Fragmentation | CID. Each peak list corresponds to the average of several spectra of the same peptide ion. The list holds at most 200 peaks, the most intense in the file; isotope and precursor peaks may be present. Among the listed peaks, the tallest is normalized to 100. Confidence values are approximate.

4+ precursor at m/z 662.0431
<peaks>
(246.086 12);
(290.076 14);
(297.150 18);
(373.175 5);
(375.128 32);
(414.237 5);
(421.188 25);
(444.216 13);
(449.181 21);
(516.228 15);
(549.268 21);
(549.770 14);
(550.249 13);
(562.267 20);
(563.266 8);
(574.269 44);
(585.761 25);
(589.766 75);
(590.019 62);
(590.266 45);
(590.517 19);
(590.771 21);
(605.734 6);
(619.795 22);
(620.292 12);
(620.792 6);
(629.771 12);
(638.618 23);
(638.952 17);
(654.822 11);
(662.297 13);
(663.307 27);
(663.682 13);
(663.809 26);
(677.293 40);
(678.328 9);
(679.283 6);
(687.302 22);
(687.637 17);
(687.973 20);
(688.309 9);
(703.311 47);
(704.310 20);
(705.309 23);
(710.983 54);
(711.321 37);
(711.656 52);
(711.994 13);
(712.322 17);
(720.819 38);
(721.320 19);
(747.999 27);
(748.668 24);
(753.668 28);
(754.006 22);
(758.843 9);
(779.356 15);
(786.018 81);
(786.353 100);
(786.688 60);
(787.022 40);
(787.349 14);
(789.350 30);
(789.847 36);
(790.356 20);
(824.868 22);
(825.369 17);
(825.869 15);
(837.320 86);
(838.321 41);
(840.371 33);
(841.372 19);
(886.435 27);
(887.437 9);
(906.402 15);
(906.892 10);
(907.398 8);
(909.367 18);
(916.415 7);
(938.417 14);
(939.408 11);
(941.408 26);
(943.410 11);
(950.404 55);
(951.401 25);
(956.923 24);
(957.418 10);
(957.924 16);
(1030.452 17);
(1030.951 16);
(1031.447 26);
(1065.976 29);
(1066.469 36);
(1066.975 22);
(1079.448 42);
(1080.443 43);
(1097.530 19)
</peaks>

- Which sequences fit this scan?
  EC[Carbamidomethyl]PQAFTYAHDSPSLTHEC[Carbamidomethyl]AAPR (confidence 99%)

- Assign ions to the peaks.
  290.076	b2+
297.150	int. PQA
414.237	y4+
444.216	int. PQAF
550.249	y15+++
562.267	y10-H2O++
574.269	y5+
589.766	y21++++
590.019	y21++++ iso1
590.266	y21++++ iso2
590.517	y21++++ iso3
619.795	y11++
620.292	y11++ iso1
620.792	y11++ iso2
629.771	y22++++
687.302	y18+++
687.637	y18+++ iso1
687.973	y18+++ iso2
688.309	y18+++ iso3
703.311	y6+
704.310	y6+ iso1
710.983	y19+++
711.321	y19+++ iso1
711.656	y19+++ iso2
711.994	y19+++ iso3
720.819	y13++
721.320	y13++ iso1
753.668	y20+++
754.006	y20+++ iso1
786.018	y21+++
786.353	y21+++ iso1
786.688	y21+++ iso2
787.022	y21+++ iso3
789.350	y14++
789.847	y14++ iso1
790.356	y14++ iso2
824.868	y15++
825.369	y15++ iso1
825.869	y15++ iso2
840.371	y7+
841.372	y7+ iso1
906.402	y16++
906.892	y16++ iso1
907.398	y16++ iso2
941.408	y8+
956.923	y17++
957.418	y17++ iso1
957.924	y17++ iso2
1030.452	y18++
1030.951	y18++ iso1
1031.447	y18++ iso2
1065.976	y19++
1066.469	y19++ iso1
1066.975	y19++ iso2